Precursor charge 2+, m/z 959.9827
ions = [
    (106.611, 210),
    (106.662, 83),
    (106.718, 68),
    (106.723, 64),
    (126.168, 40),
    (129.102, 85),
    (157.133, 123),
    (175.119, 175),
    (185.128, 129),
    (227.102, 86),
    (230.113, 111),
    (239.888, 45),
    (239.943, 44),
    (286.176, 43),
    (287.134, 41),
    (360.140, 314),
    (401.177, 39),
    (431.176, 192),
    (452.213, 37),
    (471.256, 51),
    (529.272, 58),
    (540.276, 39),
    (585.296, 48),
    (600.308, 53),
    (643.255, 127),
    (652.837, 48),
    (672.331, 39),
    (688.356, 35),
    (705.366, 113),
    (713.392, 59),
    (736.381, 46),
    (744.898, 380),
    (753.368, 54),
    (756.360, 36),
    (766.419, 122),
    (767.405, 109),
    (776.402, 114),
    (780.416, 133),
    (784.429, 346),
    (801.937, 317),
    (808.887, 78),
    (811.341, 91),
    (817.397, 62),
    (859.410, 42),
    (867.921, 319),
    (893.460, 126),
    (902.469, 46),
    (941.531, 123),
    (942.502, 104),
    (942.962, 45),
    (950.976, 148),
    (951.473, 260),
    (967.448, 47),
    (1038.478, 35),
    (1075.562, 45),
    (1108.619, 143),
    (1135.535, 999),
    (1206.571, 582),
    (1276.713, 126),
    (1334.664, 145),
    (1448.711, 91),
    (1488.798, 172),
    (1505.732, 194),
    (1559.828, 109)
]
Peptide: AITQGNKAPARPAPDAPED
Chance of being right: 99%
Other possibilities: none in contention
Error: -1.9 ppm
Explained intensity: 76%
Organism: Homo sapiens
Cleavage: one end was not made by the enzyme
Order not fixed by the main ion series: A1-I2, P12-A13, P14-D15, P17-E18
Annotation: y3 = 360.140; y4 = 431.176; y6 = 643.255; y8 = 811.341; y9 = 967.448; y10 = 1038.478; y11 = 1135.535; y12 = 1206.571; y13 = 1334.664; y14 = 1448.711; y15 = 1505.732; y15++ = 753.368; y16++ = 817.397; y17++ = 867.921; b2 = 185.128; b3 = 286.176; b5 = 471.256; b6 = 585.296; b7 = 713.392; b8 = 784.429; b11 = 1108.619; b13 = 1276.713; b15 = 1488.798; b15++ = 744.898; b16 = 1559.828; b16++ = 780.416; b18++ = 893.460; y16-NH3++ = 808.887; y17-NH3++ = 859.410; b8-H2O = 766.419; b8-NH3 = 767.405; b15-NH3++ = 736.381; a2 = 157.133; precursor-H2O++ = 950.976; precursor-NH3++ = 951.473; int(PE) = 227.102; int(TQ) = 230.113; int(TQG) = 287.134; int(TQGN) = 401.177; int(PAPDA) = 452.213

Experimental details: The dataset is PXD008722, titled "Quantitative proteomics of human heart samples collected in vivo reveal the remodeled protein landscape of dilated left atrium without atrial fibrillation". Organism(s): Homo sapiens. The sample was digested using trypsin. Fragment spectra were generated by HCD and measured on Q Exactive.